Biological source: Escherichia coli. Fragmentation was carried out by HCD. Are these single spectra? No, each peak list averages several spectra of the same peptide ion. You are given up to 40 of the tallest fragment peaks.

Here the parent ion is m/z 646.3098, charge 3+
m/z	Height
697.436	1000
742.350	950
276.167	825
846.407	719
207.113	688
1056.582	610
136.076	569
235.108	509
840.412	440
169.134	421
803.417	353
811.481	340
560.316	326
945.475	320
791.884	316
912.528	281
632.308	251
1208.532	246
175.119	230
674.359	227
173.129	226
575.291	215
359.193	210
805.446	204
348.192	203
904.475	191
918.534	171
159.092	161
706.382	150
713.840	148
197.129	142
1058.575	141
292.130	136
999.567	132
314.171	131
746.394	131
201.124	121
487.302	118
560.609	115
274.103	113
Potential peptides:
  AGEPVGYGGTWVSERDTR (prob. 90%)
Calculated mass: 1935.9075 Da; Intensity explained: 33%; From protein: Alanine racemase, biosynthetic (alr, P0A6B4)
Interpreted peaks: immonium Y at 136.076, immonium W at 159.092, y1 at 175.119, y2 at 276.167, y15+++ at 560.609, y9++ at 575.291, y11++ at 632.308, y12++ at 713.840, y13++ at 742.350, y14++ at 791.884, y15++ at 840.412